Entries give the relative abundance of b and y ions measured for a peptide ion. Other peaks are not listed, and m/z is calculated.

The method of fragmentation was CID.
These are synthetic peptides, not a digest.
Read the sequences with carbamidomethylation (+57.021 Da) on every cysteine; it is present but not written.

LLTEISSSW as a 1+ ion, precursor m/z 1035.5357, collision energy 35
379.1612	8	y3
457.2657	34	b4
466.1932	16	y4
570.3497	59	b5
579.2773	23	y5
657.3818	44	b6
708.3199	53	y6
744.4138	42	b7
809.3676	23	y7
831.4458	100	b8

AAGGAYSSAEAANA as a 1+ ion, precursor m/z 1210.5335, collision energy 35
491.2249	2	b6
578.2569	3	b7
633.2839	5	y7
665.2889	5	b8
720.3159	10	y8
736.3260	7	b9
865.3687	41	b10
883.3792	10	y9
936.4058	66	b11
1007.4429	100	b12
1011.4378	2	y11
1068.4592	23	y12
1121.4858	70	b13
1139.4963	2	y13

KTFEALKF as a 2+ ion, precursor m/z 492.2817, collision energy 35
166.0863	27	y1
230.1499	1	b2
239.6548	6	y4++
294.1812	8	y2
377.2183	2	b3
377.7103	3	y6++
407.2653	6	y3
409.7422	100	b7++
428.2342	2	y7++
478.3024	5	y4
506.2609	2	b4
577.2980	3	b5
607.3450	2	y5
690.3821	22	b6
754.4134	6	y6
818.4771	27	b7
855.4611	13	y7

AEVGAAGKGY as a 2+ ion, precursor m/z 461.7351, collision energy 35
182.0812	11	y1
201.0870	64	b2
239.1026	16	y2
300.1554	35	b3
357.1768	11	b4
361.6952	55	y8++
367.1976	5	y3
371.1981	2	b9++
424.2191	54	y4
426.2165	2	y9++
428.2140	27	b5
495.2562	53	y5
499.2511	33	b6
556.2725	4	b7
566.2933	22	y6
623.3148	100	y7
684.3675	19	b8
722.3832	96	y8
741.3890	19	b9

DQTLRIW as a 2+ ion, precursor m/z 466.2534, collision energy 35
205.0972	21	y1
244.0928	48	b2
318.1812	15	y2
345.1405	12	b3
474.2823	24	y3
587.3664	30	y4
614.3256	18	b5
688.4141	100	y5
727.4097	42	b6

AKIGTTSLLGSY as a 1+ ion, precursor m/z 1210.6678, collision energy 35
471.2926	3	b5
552.3028	2	y5
572.3402	8	b6
639.3348	1	y6
659.3723	7	b7
740.3825	1	y7
772.4564	36	b8
841.4302	4	y8
885.5404	100	b9
898.4517	8	y9
942.5618	38	b10
1011.5357	45	y10
1029.5939	72	b11
1139.6306	3	y11

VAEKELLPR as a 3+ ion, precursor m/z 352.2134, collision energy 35
136.5895	3	y2++
171.1128	16	b2
175.1190	9	y1
193.1315	2	y3++
249.6736	3	y4++
272.1717	70	y2
279.1501	3	b5++
300.1554	14	b3
314.1949	14	y5++
335.6921	6	b6++
378.2423	37	y6++
385.2558	10	y3
392.2342	26	b7++
428.2504	3	b4
440.7606	2	b8++
442.7636	67	y7++
478.2822	100	y8++
498.3398	5	y4
557.2930	2	b5
627.3824	5	y5
670.3770	14	b6

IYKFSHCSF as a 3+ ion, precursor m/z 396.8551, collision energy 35
166.0863	20	y1
203.1284	2	b3++
253.1183	6	y2
277.1547	6	b2
319.1236	1	y5++
388.7081	54	b6++
413.1489	2	y3
456.7053	26	y7++
468.7234	2	b7++
512.2394	36	b8++
538.2369	100	y8++
550.2078	8	y4
784.3083	1	y6

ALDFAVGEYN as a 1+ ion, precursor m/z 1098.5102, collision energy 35
518.2609	6	b5
581.2566	15	y5
617.3293	24	b6
652.2937	6	y6
674.3508	5	b7
799.3621	4	y7
803.3934	46	b8
914.3890	3	y8
966.4567	100	b9

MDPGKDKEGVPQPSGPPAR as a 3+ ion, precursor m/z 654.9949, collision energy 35
247.0747	3	b2
341.1876	13	y7++
440.2616	8	y4
453.7432	68	y9++
497.2831	5	y5
529.2439	5	b5
584.3151	8	y6
641.8085	16	b12++
644.2708	3	b6
681.3679	100	y7
717.8704	8	y14++
809.4265	5	y8
810.8879	8	b16++
859.4143	21	b17++
906.4792	21	y9
916.4685	5	y18++
1057.4983	34	b10